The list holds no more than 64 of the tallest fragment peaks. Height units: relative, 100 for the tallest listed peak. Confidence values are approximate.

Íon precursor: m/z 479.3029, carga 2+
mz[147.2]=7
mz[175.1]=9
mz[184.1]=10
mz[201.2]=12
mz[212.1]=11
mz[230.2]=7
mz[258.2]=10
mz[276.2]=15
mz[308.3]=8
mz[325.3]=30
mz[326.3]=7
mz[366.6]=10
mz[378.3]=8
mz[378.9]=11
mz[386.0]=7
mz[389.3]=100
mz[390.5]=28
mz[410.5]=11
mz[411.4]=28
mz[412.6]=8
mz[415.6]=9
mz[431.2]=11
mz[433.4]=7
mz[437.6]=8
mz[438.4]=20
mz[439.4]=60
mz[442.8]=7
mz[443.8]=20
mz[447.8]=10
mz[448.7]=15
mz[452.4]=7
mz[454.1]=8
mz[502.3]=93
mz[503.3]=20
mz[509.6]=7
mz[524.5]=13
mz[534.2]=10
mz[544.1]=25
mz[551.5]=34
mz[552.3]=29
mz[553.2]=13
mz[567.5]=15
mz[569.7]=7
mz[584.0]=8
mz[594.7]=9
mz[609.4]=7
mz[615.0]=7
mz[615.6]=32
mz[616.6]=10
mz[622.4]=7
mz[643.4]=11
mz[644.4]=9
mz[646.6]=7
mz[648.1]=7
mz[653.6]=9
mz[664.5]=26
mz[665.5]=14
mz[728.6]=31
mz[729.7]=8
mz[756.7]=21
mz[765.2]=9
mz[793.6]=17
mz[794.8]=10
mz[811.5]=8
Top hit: QTLLILEK - secure, 99%
Mods: none; Molecular formula: C44H80N10O13; Error: +0.6 ppm; Cleavages seen: 7 of 7; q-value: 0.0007; Precursor neutral mass: 956.591 Da; Order not fixed by the main ion series: none
Fragment ions: 147.2 is y1; 212.1 is b2-H2O; 230.2 is b2; 258.2 is y2-H2O; 276.2 is y2; 308.3 is y5^2; 325.3 is b3-H2O; 389.3 is y3; 390.5 is y3+i; 415.6 is y7^2; 438.4 is b4-H2O; 439.4 is b4-NH3; 502.3 is y4; 503.3 is y4+i; 551.5 is b5-H2O; 615.6 is y5; 616.6 is y5+i; 664.5 is b6-H2O; 728.6 is y6; 729.7 is y6+i; 793.6 is b7-H2O; 794.8 is b7-H2O+i

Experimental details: Material from Sus scrofa domesticus was analysed. The sample: strain: Pietrain; material: ejaculated spermatozoa; health: mature fertile; fraction: gel band 3; extract: SDS extraction, SDS-PAGE in-gel tryptic digest. Protease used: trypsin. Instrument used: LTQ Orbitrap Velos. Fragmentation used: CID. Fragment m/z values are accurate only to about 0.5.